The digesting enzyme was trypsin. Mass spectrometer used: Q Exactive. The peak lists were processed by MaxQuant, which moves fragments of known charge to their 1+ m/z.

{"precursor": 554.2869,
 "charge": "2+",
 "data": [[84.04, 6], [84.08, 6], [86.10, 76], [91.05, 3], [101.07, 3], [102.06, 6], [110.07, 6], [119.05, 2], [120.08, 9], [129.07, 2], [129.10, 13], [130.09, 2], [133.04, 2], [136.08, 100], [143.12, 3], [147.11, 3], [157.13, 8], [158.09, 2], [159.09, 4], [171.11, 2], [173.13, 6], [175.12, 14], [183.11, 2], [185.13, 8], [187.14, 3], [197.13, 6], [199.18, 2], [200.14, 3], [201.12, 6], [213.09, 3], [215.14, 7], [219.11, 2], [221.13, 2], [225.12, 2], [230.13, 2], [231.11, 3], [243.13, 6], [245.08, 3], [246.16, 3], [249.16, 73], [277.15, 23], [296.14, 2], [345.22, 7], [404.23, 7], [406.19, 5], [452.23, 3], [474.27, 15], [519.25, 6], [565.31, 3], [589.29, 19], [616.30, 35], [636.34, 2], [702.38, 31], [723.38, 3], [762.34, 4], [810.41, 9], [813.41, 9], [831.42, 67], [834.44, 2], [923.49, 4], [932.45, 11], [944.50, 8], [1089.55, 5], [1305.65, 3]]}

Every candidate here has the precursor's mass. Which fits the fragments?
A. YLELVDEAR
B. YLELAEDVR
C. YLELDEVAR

It's C: YLELDEVAR. Per candidate, the matched b and y ions number 8 for A, 7 for B and 10 for C.

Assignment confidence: 99%
Ions assigned: 84.04 immonium E-H2O, 86.10 immonium L/I, 102.06 immonium E, 136.08 immonium Y, 143.12 internal-VA-CO, 158.09 y1-NH3+, 171.11 internal-VA, 175.12 y1+, 215.14 internal-LE-CO, 225.12 internal-LE-H2O, 243.13 internal-LE, 245.08 internal-DE, 246.16 y2+, 249.16 a2+, 277.15 b2+, 345.22 y3+, 406.19 b3+, 474.27 y4+, 589.29 y5+, 702.38 y6+, 813.41 y7-H2O+, 831.42 y7+, 944.50 y8+